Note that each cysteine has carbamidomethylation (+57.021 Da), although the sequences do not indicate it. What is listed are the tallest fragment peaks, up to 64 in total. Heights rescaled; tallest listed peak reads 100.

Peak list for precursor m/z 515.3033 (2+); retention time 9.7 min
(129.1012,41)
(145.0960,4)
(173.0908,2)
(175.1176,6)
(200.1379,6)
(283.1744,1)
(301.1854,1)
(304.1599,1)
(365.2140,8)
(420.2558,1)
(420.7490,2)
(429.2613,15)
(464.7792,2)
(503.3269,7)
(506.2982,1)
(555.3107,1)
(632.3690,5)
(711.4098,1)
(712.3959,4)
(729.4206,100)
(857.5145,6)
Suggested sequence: TAKPETVKR [very high, 99%]
Modifications: none | Chemical formula: C44H80N14O14 | Calculated mass: 1028.5978 Da | Precursor error: -5.6 ppm | Explained intensity: 81% | Cleavages seen: 6 of 8 | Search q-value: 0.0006 | Neutral mass: 1028.592 Da | Specificity: one end was not made by the enzyme
Fragment matches: 145.0960 a2; 173.0908 b2; 175.1176 y1; 200.1379 AK internal; 283.1744 b3-H2O; 301.1854 b3; 365.2140 y6++; 420.2558 y7-H2O++; 420.7490 y7-NH3++; 429.2613 y7++; 464.7792 y8++; 503.3269 y4; 506.2982 p-H2O++; 555.3107 PETVK internal; 632.3690 y5; 711.4098 y6-H2O; 712.3959 y6-NH3; 729.4206 y6; 857.5145 y7

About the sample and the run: Protease: trypsin. Recorded with HCD fragmentation (instrument: Orbitrap Fusion Lumos).